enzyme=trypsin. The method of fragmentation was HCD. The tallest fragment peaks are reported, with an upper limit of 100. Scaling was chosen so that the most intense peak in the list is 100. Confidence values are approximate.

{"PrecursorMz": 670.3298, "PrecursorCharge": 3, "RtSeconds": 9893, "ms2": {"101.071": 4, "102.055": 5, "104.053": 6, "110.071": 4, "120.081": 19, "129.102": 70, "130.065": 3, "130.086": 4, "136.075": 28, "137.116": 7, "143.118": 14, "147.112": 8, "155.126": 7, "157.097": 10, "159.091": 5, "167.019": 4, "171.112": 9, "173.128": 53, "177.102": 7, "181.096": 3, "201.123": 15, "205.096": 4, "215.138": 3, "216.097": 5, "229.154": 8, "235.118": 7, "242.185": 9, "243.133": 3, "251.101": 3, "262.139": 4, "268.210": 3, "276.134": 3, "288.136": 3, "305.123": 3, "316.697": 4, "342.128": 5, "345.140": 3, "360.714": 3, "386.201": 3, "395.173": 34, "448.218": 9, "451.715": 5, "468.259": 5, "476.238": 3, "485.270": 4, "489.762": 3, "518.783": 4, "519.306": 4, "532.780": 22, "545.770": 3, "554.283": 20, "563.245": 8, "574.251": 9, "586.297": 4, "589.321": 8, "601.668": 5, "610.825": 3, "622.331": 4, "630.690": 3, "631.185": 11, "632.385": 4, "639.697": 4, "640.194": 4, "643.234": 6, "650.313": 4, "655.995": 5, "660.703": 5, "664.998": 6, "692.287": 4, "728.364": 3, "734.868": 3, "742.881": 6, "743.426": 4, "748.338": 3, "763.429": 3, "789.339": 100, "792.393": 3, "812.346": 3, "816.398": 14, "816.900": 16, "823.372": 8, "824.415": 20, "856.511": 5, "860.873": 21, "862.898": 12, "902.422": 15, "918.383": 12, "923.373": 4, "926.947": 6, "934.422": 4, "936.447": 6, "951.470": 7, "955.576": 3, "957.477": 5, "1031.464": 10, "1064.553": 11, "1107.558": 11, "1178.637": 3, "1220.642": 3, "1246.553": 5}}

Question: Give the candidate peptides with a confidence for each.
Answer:
1. [Carbamyl]-IKPHLMSQELPEDWDK (high)

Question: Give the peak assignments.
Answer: 101.071 -> immonium Q; 102.055 -> immonium E; 104.053 -> immonium M; 110.071 -> immonium H; 129.102 -> a1; 130.086 -> y1-NH3; 147.112 -> y1; 157.097 -> b1; 159.091 -> immonium W; 215.138 -> int EL-CO; 216.097 -> y3-NH3++; 235.118 -> int PH; 243.133 -> int EL; 262.139 -> y2; 316.697 -> b5++; 342.128 -> int PED; 345.140 -> int SQE; 395.173 -> y6++; 448.218 -> y3; 451.715 -> y7++; 489.762 -> b8++; 519.306 -> b4; 545.770 -> b9-NH3++; 554.283 -> b9++; 563.245 -> y4; 610.825 -> b10++; 632.385 -> b5; 643.234 -> int PEDWD; 692.287 -> y5; 763.429 -> b6; 789.339 -> y6; 862.898 -> y14++; 902.422 -> y7; 926.947 -> y15++; 1031.464 -> y8; 1107.558 -> b9; 1220.642 -> b10; 1246.553 -> y10

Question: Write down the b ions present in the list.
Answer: b1, b4, b5, b6, b8, b9 and b10.

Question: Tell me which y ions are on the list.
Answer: y1, y2, y3, y4, y5, y6, y7, y8, y10, y14 and y15.